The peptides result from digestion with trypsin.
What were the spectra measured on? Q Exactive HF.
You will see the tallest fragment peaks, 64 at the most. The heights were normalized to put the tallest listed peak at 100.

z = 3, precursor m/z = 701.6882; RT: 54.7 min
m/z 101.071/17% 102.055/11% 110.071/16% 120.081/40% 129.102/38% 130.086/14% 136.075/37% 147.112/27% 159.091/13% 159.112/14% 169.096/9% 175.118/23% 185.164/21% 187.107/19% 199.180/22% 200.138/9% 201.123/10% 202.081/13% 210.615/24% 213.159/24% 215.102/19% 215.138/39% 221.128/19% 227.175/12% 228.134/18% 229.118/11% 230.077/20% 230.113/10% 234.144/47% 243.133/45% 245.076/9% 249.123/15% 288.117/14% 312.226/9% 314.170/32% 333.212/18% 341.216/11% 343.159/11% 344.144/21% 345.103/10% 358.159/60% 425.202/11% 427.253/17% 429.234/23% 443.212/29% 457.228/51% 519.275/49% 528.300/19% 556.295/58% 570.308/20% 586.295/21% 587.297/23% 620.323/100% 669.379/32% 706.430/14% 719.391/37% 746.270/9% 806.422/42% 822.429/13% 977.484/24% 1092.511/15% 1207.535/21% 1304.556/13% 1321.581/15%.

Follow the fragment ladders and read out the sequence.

Converting the precursor at m/z 701.6882 (3+) to neutral mass gives 2102.043 Da.

From the C-terminus, the y series, with water plus one proton (19.018) as its origin:
y1 147.112: +128.094 = K
y2 234.144: +87.032 = S
y3 333.212: +99.068 = V
y 519.275: +186.063 = a gap consistent with W, or A + D, or E + G
y 620.323: +101.048 = T
y 719.391: +99.068 = V
y 806.422: +87.031 = S
y 977.484: +171.062 = a gap consistent with G + N
y 1092.511: +115.027 = D
y 1207.535: +115.024 = D
y 1321.581: +114.046 = N
What is left from the last y ion to MH+: 781.47 = a gap that this step does not resolve

b ions: N-terminus first, starting mass one proton (1.007):
b2 243.133: +242.126 = a gap consistent with E + L/I, or K + N
b3 358.159: +115.026 = D
b4 457.228: +99.069 = V
b5 556.295: +99.067 = V
b6 669.379: +113.084 = L/I

Given the precursor mass, the b ion at 669.379 and the y ion at 1321.581 break bonds that are 113.10 apart: L/I

What the steps support is <242.126>DVVLLNDD<171.062>SVT<186.063>VSK; they leave the rest open. L stands for leucine or isoleucine, which have the same mass.

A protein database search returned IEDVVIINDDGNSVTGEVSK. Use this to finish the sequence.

IE accounts for the 242.126 gap (calc. 242.127).
GN accounts for the 171.062 gap (calc. 171.064).
GE accounts for the 186.063 gap (calc. 186.064).
Total: 2102.038 Da calculated, 2102.043 Da from the precursor.

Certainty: 99%
Peak annotations: 102.055 (immonium E) | 129.102 (y(1)-H2O+) | 130.086 (y(1)-NH3+) | 147.112 (y(1)+) | 159.112 (internal-SV-CO) | 169.096 (internal-SV-H2O) | 185.164 (internal-VI-CO) | 187.107 (internal-SV) | 199.180 (internal-II-CO) | 200.138 (internal-IN-CO) | 201.123 (internal-VT) | 202.081 (internal-NS) | 213.159 (internal-VI) | 215.102 (internal-DV) | 215.138 (a(2)+) | 227.175 (internal-II) | 228.134 (internal-IN) | 229.118 (internal-EV) | 230.077 (internal-ND) | 234.144 (y(2)+) | 243.133 (b(2)+) | 245.076 (internal-ED) | 288.117 (internal-TGE) | 312.226 (internal-VVI) | 314.170 (internal-DVV) | 333.212 (y(3)+) | 341.216 (internal-IIN) | 343.159 (internal-IND) | 344.144 (internal-EDV) | 345.103 (internal-NDD) | 358.159 (b(3)+) | 427.253 (internal-DVVI) | 429.234 (a(4)+) | 443.212 (internal-EDVV) | 457.228 (b(4)+) | 519.275 (y(5)+) | 528.300 (a(5)+) | 556.295 (b(5)+) | 620.323 (y(6)+) | 669.379 (b(6)+) | 719.391 (y(7)+) | 806.422 (y(8)+) | 977.484 (y(10)+) | 1092.511 (y(11)+) | 1207.535 (y(12)+) | 1304.556 (y(13)-NH3+) | 1321.581 (y(13)+)